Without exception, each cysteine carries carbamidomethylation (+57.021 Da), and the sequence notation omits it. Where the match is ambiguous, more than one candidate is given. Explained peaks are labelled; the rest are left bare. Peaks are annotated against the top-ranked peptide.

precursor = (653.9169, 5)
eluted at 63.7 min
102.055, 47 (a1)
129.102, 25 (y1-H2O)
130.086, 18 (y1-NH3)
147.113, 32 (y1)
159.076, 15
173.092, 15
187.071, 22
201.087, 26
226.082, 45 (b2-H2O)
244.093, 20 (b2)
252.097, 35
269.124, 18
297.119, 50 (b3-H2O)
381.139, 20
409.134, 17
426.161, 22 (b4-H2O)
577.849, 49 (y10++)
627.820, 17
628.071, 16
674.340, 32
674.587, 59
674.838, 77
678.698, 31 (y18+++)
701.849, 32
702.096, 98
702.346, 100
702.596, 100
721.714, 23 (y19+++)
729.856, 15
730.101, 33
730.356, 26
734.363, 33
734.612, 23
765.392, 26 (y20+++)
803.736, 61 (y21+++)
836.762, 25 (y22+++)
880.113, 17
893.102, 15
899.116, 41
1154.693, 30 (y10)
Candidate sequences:
- ENAEQGEVDMESHRNANAEPAVQRTLLEK [90%]
Calculated mass: 3264.5429 Da
Mass error: +1.6 ppm
Matched intensity: 36%
Source protein: CD99 antigen (CD99, P14209)
Precursor neutral mass: 3264.548 Da
Order not fixed by the main ion series: E1-N2, A3-E7, S12-E19, P20-E28

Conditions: Source species: Homo sapiens. Experimental condition: method: Q Exactive, LC-MS/MS. Protease for the digest: trypsin. Fragmentation was done with HCD.